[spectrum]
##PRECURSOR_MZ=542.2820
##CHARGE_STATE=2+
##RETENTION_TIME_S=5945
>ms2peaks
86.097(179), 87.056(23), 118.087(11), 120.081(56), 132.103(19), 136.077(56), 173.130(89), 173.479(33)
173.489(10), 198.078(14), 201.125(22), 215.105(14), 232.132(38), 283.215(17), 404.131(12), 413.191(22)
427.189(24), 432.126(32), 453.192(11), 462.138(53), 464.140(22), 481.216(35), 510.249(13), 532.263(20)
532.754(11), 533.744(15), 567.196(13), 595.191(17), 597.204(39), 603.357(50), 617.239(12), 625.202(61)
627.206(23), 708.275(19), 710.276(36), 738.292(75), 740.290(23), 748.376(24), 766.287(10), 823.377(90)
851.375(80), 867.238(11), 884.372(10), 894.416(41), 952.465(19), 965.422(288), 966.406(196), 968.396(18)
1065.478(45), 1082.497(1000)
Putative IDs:
1. GLYM[Oxidation]PAVGFL	strong, 90%
Calculated monoisotopic mass: 1082.5471 Da; Mass error: +2.2 ppm; Explained intensity: 14%; Cleavages seen: 3 of 9; Taxon: Homo sapiens; Neutral mass: 1082.549 Da; Residues whose order the peaks leave open: G1-M4, P5-V7, G8-F9
Explained peaks: {"86.097": "imm L/I", "120.081": "imm F", "132.103": "y1", "136.077": "imm Y", "481.216": "b4", "603.357": "y6", "748.376": "b7", "952.465": "b9"}

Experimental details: Taxon: Homo sapiens. A protease was not used on the sample before the peptides were measured. Mass spectrometer: Orbitrap Fusion.